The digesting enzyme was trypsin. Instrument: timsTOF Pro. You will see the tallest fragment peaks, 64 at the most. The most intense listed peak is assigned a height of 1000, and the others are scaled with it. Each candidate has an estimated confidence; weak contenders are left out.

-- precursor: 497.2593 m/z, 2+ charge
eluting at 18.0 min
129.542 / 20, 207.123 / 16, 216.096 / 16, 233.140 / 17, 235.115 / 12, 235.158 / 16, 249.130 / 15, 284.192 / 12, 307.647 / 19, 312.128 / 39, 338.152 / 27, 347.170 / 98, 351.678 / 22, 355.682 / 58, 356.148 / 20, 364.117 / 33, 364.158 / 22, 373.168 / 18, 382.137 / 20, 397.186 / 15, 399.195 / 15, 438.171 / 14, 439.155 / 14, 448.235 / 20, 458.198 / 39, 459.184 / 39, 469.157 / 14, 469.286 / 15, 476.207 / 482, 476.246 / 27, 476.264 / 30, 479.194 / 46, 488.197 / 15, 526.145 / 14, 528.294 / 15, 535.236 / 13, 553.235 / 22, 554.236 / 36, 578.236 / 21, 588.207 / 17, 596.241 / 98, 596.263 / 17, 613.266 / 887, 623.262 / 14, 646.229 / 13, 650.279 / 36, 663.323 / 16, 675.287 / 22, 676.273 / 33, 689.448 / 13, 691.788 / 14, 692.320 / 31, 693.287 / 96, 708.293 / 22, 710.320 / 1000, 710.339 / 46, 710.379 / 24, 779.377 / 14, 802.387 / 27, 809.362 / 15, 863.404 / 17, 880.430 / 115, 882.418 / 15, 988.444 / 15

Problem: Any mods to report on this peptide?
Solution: Nope.

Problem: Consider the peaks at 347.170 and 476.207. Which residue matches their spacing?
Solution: Between the peaks lies a gap of 129.037, matching glutamate (E), for which the residue mass is 129.043.

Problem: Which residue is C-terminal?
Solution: The residue is arginine (R).

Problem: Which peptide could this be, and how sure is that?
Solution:
  IGIPHEDGR - firm

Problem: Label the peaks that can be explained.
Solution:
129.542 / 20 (n/a), 207.123 / 16 (n/a), 216.096 / 16 (n/a), 233.140 / 17 (n/a), 235.115 / 12 (n/a), 235.158 / 16 (n/a), 249.130 / 15 (n/a), 284.192 / 12 (b3), 307.647 / 19 (n/a), 312.128 / 39 (n/a), 338.152 / 27 (n/a), 347.170 / 98 (y3), 351.678 / 22 (n/a), 355.682 / 58 (n/a), 356.148 / 20 (n/a), 364.117 / 33 (n/a), 364.158 / 22 (int(PHE)), 373.168 / 18 (n/a), 382.137 / 20 (int(HED)), 397.186 / 15 (n/a), 399.195 / 15 (n/a), 438.171 / 14 (n/a), 439.155 / 14 (int(HEDG)), 448.235 / 20 (n/a), 458.198 / 39 (y4-H2O), 459.184 / 39 (y4-NH3), 469.157 / 14 (n/a), 469.286 / 15 (n/a), 476.207 / 482 (y4), 476.246 / 27 (n/a), 476.264 / 30 (n/a), 479.194 / 46 (n/a), 488.197 / 15 (n/a), 526.145 / 14 (n/a), 528.294 / 15 (n/a), 535.236 / 13 (n/a), 553.235 / 22 (n/a), 554.236 / 36 (n/a), 578.236 / 21 (n/a), 588.207 / 17 (n/a), 596.241 / 98 (y5-NH3), 596.263 / 17 (n/a), 613.266 / 887 (y5), 623.262 / 14 (n/a), 646.229 / 13 (n/a), 650.279 / 36 (n/a), 663.323 / 16 (n/a), 675.287 / 22 (n/a), 676.273 / 33 (n/a), 689.448 / 13 (n/a), 691.788 / 14 (n/a), 692.320 / 31 (y6-H2O), 693.287 / 96 (y6-NH3), 708.293 / 22 (n/a), 710.320 / 1000 (y6), 710.339 / 46 (n/a), 710.379 / 24 (n/a), 779.377 / 14 (n/a), 802.387 / 27 (n/a), 809.362 / 15 (n/a), 863.404 / 17 (y8-NH3), 880.430 / 115 (y8), 882.418 / 15 (n/a), 988.444 / 15 (n/a)

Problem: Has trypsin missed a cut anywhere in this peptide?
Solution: It has none.

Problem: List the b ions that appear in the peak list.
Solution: b3.

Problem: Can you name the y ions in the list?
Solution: y3, y4, y5, y6 and y8.